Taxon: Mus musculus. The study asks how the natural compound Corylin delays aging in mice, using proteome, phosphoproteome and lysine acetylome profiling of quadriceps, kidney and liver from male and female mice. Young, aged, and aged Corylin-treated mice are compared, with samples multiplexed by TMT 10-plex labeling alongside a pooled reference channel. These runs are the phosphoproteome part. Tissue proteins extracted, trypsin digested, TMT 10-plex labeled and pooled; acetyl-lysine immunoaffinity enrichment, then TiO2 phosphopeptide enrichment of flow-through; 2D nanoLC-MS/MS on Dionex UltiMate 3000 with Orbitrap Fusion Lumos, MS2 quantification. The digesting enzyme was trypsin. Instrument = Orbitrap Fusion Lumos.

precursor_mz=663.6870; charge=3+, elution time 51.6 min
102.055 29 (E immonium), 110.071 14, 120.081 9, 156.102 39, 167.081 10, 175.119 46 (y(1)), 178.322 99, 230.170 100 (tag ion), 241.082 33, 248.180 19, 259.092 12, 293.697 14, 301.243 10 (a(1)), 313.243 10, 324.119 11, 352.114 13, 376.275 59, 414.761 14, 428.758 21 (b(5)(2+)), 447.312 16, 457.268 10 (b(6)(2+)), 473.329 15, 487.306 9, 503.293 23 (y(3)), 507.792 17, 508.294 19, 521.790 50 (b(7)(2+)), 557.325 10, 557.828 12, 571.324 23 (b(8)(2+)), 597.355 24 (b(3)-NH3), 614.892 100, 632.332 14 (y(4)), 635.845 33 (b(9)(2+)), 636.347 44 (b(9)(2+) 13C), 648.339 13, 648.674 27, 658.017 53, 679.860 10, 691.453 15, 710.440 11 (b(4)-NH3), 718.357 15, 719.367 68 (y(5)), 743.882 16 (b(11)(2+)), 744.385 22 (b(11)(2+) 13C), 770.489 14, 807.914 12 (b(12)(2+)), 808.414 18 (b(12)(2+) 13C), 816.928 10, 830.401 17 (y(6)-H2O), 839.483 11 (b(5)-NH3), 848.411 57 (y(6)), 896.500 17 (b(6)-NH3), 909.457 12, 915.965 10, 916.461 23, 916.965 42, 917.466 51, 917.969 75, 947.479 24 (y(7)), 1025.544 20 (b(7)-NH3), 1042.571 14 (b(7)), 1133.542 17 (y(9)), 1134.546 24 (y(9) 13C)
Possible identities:
1. (+229.16)-VRELEGEVESEQK(+72.02)R [75%]
Precursor neutral mass: 1988.039 Da